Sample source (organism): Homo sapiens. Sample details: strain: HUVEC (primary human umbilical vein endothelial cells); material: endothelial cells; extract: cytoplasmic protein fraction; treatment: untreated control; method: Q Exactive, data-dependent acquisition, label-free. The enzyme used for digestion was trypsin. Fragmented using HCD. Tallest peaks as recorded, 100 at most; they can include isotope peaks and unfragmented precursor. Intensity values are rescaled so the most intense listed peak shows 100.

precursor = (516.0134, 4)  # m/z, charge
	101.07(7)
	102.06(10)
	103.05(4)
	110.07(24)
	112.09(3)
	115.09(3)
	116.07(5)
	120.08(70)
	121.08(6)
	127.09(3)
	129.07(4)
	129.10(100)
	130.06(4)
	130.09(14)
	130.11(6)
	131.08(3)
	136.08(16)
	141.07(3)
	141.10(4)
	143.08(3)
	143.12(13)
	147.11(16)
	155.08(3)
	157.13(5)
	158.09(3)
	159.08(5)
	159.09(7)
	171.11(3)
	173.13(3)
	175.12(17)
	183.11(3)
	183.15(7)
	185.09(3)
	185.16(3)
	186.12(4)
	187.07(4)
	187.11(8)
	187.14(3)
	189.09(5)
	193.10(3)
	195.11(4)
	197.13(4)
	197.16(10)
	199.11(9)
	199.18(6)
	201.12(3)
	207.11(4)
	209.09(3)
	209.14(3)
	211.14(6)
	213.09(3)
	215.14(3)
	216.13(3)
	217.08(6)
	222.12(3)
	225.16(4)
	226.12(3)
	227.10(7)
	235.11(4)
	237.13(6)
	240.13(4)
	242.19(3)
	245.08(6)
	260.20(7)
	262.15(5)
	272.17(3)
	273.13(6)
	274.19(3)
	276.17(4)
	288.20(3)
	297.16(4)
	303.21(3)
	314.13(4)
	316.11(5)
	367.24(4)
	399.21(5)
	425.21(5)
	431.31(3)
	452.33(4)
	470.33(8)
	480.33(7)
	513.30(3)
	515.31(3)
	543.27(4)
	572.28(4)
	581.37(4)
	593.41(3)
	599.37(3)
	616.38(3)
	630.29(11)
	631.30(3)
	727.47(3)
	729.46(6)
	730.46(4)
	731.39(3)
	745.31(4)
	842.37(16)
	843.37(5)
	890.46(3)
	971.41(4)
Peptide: KILPESFFKEPDSGSHSR
Confidence: 99%
Elemental formula: C92H141N25O29 | Monoisotopic mass: 2060.0327 Da | Precursor mass error: -4.0 ppm | Matched intensity: 30% | Backbone bonds with an ion: 11 of 17 | Protein: WW domain-containing transcription regulator protein 1 (WWTR1, Q9GZV5) | Species: Homo sapiens | Stretches of unproven order: K1-I2, L3-P4, S6-K9, G14-S15
Assignments:
120.08  imm. F
110.07  imm. H
175.12  y1
842.37  y8
630.29  y6
102.06  imm. E
121.08  imm. F M+1
399.21  y3
262.15  y2
314.13  int PES
235.11  y4-17^2+
581.37  b5
971.41  y9
745.31  y7
452.33  b4
543.27  y5
225.16  b2-17
631.30  y6 M+1
242.19  b2
158.09  y1-17
112.09  imm. R-17